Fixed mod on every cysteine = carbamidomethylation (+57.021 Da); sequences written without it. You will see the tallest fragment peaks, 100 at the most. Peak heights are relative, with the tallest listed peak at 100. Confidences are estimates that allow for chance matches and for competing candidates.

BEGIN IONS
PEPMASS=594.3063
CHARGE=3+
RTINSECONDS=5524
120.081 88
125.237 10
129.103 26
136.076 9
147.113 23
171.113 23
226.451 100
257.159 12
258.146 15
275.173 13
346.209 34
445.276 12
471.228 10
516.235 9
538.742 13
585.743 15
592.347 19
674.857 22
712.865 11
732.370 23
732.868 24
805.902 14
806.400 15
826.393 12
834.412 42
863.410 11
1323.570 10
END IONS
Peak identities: imm. F at 120.081, y15^2 at 834.412, y3 at 346.209, y1-H2O at 129.103, y13^2 M+1 at 732.868, y1 at 147.113, y13^2 at 732.370, b2 at 171.113, y12^2 at 674.857, y5 at 592.347, y14^2 M+1 at 806.400, y2-NH3 at 258.146, y14^2 at 805.902, y2 at 275.173, y2-H2O at 257.159, y4 at 445.276
Proposed peptides:
1. LGFDGSRDQNVFVAQK (0.99)
Theoretical neutral mass: 1779.8904 Da
Mass error: +3.7 ppm
Cleavages seen: 9 of 15
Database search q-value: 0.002
Species: Homo sapiens
Measured neutral mass: 1779.897 Da
Cleavage: one end was not made by the enzyme
Stretches of unproven order: G5-V11

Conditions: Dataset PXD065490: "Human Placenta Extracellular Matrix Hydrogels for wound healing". The sample was prepared from Homo sapiens. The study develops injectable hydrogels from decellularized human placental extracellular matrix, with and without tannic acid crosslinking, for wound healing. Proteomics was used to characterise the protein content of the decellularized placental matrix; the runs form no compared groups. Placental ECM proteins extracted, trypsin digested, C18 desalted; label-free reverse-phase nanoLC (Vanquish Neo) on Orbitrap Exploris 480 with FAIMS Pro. Sample details: material: decellularized placental extracellular matrix. Digest: trypsin. The spectra were recorded on Orbitrap Exploris 480.